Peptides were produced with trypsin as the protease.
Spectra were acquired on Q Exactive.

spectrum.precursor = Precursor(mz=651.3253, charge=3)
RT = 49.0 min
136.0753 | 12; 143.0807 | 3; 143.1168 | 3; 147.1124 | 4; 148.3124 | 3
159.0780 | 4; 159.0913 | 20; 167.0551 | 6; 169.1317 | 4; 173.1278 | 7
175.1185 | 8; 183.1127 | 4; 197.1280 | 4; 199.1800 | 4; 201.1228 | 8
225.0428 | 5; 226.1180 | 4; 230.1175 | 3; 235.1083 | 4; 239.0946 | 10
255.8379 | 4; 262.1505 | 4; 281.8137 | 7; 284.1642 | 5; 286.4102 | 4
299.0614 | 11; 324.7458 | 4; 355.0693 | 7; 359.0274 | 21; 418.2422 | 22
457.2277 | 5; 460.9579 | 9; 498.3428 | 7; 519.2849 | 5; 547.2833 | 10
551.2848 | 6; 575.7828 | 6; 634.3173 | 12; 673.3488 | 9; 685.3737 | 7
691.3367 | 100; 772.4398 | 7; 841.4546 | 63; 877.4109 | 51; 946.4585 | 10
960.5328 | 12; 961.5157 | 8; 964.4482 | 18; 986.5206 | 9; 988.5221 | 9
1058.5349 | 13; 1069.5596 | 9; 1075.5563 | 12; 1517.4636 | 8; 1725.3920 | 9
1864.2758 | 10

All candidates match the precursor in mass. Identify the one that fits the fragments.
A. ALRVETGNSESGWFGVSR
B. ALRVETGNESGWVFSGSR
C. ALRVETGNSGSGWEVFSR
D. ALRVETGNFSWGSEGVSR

ALRVETGNFSWGSEGVSR, candidate D. Looking at matched b and y ions, we get 4 for A, 3 for B, 3 for C and 11 for D.

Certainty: secure
Assignments: 159.0780 is internal TG, 159.0913 is imm(W), 175.1185 is y1, 235.1083 is internal FS, 262.1505 is y2, 418.2422 is y4, 547.2833 is y5, 634.3173 is y6, 691.3367 is y7, 841.4546 is b8, 877.4109 is y8, 960.5328 is a9, 964.4482 is y9, 988.5221 is b9, 1058.5349 is b10-NH3, 1075.5563 is b10